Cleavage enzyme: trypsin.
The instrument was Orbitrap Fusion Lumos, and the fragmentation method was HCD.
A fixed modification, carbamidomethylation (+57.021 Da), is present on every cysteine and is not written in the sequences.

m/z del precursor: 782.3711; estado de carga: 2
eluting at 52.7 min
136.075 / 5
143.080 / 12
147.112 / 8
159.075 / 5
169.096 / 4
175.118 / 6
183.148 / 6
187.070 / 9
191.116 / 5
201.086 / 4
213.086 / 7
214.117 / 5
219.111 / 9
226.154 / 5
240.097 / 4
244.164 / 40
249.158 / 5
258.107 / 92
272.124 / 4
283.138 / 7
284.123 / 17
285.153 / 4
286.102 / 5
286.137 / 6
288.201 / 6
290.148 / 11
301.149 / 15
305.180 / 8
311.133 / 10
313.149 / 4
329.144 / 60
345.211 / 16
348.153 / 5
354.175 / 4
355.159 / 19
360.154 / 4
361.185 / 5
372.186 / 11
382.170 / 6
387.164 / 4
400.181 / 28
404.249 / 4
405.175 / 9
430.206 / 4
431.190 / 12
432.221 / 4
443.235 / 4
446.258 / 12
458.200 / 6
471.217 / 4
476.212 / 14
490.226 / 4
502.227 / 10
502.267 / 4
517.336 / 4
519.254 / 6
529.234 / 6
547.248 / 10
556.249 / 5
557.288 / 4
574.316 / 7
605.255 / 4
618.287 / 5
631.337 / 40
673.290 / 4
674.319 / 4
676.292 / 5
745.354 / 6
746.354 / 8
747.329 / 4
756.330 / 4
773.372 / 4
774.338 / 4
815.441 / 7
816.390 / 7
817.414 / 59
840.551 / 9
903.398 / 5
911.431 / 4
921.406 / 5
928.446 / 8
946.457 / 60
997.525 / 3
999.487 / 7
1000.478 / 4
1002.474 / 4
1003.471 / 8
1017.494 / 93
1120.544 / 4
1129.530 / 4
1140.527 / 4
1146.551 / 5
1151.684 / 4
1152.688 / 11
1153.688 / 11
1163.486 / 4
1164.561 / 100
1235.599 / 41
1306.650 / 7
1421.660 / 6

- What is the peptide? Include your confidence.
  AADAAFAEWGQTTPK
Estimated confidence: 0.99

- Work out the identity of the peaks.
  y10 (1164.561); y9 (1017.494); b3 (258.107); b4 (329.144); y8 (946.457); y7 (817.414); y11 (1235.599); y2 (244.164); y6 (631.337); b5 (400.181); y3 (345.211); a4 (301.149); y4 (446.258); b2 (143.080); a5 (372.186); AAF internal (290.148); b6 (547.248); b4-H2O (311.133); AF internal (219.111); AD internal (187.070); DAAF internal (405.175); y8-H2O (928.446); y1 (147.112); y5 (574.316); y9-H2O (999.487); y13 (1421.660); b5-H2O (382.170); b6-H2O (529.234); a6 (519.254); b7 (618.287); y10-H2O (1146.551); FAE internal (348.153); AAFA internal (361.185); AD-CO internal (159.075); AF-CO internal (191.116); y2-H2O (226.154); AEW internal (387.164); y5-NH3 (557.288); b8 (747.329); AE internal (201.086); b3-H2O (240.097); parent-H2O^2 (773.372)

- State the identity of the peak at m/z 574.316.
  Ion y5 is the peak at m/z 574.316: the last 5 residues (QTTPK), charge 1+.